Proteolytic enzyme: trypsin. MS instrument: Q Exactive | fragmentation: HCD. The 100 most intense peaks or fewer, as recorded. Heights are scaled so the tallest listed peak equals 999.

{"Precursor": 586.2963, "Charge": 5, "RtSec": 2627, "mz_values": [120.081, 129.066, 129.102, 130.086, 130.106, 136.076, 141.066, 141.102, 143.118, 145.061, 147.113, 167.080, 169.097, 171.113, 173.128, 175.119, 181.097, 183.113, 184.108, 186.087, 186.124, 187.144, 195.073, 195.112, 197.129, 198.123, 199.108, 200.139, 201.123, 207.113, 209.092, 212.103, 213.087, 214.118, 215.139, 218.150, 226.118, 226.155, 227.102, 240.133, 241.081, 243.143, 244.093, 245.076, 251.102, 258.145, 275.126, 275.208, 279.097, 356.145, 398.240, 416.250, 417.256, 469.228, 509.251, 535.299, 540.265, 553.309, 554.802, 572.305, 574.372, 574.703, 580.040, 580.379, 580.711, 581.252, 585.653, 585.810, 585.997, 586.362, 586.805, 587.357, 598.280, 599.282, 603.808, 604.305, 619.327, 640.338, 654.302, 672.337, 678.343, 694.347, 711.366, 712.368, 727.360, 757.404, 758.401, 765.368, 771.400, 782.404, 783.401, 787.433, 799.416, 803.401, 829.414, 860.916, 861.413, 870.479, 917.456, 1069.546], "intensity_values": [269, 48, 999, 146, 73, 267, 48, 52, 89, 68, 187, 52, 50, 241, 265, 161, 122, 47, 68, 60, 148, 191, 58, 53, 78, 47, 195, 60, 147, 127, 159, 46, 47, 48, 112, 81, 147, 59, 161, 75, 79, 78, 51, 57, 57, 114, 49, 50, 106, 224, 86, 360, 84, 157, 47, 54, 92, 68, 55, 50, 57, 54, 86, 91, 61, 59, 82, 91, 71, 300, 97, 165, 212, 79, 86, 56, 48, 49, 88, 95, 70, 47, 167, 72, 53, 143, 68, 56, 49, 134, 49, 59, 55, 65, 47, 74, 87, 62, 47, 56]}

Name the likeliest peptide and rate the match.
1. NKPEELANPTLDYVHHGNVM(+15.99)VHPTAK: near certain, 99%

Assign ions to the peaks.
y1 (147.113), y2 (218.150), y4 (416.250), y5 (553.309), y7 (799.416), y10 (1069.546), y11++ (603.808), y12++ (672.337), y14++ (803.401), y15++ (860.916), y16++ (917.456), b2 (243.143), b5 (598.280), b6 (711.366), b7 (782.404), y1-H2O (129.102), y1-NH3 (130.086), y2-H2O (200.139), y2-NH3 (201.123), y4-H2O (398.240), y5-H2O (535.299), y12-CH4SO++ (640.338), y14-CH4SO++ (771.400), b2-NH3 (226.118), b5-NH3 (581.252), b6-NH3 (694.347), internal PEE (356.145), internal PEEL (469.228), internal PEELA (540.265), Imm-Y (136.076), y1-H2O isotope (130.106), y4 isotope (417.256), b5 isotope (599.282), y11++ isotope (604.305), b6 isotope (712.368), b7 isotope (783.401), y15++ isotope (861.413)

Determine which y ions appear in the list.
y1, y2, y4, y5, y7, y10, y11, y12, y14, y15 and y16.

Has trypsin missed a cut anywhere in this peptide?
No missed sites.

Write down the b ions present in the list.
b2, b5, b6 and b7.